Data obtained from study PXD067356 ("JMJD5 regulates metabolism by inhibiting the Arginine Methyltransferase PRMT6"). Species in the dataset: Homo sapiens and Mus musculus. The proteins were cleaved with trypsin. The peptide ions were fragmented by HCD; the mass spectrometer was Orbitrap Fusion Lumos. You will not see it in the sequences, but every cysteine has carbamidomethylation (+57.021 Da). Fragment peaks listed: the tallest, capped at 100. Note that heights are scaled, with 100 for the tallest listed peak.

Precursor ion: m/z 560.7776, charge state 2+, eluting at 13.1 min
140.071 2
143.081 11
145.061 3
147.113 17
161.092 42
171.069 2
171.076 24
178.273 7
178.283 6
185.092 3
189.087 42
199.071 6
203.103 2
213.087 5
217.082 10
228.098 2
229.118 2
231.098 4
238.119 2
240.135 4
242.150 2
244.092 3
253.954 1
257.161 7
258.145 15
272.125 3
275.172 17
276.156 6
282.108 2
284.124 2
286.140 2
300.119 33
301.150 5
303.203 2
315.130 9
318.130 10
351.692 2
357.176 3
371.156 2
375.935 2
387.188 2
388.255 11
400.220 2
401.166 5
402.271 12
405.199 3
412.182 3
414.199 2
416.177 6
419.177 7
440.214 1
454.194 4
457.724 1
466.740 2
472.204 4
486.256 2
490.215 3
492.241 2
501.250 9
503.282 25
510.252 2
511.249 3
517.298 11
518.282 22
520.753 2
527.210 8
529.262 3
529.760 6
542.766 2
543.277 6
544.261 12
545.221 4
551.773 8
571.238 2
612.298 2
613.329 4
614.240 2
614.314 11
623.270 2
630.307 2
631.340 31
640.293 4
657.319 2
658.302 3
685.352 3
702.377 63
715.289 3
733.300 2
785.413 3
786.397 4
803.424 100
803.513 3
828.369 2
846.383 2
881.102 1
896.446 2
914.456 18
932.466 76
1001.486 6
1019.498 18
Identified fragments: y1 at 147.113 | a2 at 161.092 | b2-H2O at 171.076 | b2 at 189.087 | internal-SE-H2O at 199.071 | internal-ET-CO at 203.103 | internal-ET-H2O at 213.087 | internal-SE at 217.082 | internal-DI at 229.118 | internal-ET at 231.098 | internal-IQ at 242.150 | internal-QD at 244.092 | y2-H2O at 257.161 | y2-NH3 at 258.145 | y2 at 275.172 | b3-H2O at 300.119 | internal-TAQ at 301.150 | internal-AQD at 315.130 | b3 at 318.130 | y6++ at 351.692 | internal-QDI at 357.176 | y3 at 388.255 | b4-H2O at 401.166 | internal-TAQD at 416.177 | b4 at 419.177 | y8++ at 466.740 | b5-H2O at 472.204 | y4-NH3 at 486.256 | b5 at 490.215 | y9-H2O++ at 501.250 | y4 at 503.282 | y9++ at 510.252 | parent-H2O++ at 551.773 | y5-H2O at 613.329 | y5-NH3 at 614.314 | y5 at 631.340 | y6-NH3 at 685.352 | y6 at 702.377 | b7-H2O at 715.289 | b7 at 733.300 | y7-H2O at 785.413 | y7-NH3 at 786.397 | y7 at 803.424 | b8-H2O at 828.369 | b8 at 846.383 | y8-H2O at 914.456 | y8 at 932.466 | y9-H2O at 1001.486 | y9 at 1019.498
Best candidate: TSETAQDIQK
Reliability: 99%
Other possibilities: -
Modifications: none; Chemical formula: C45H77N13O20; Precursor mass error: -0.1 ppm; Matched intensity: 78%; Species: Homo sapiens; Order taken from the database: none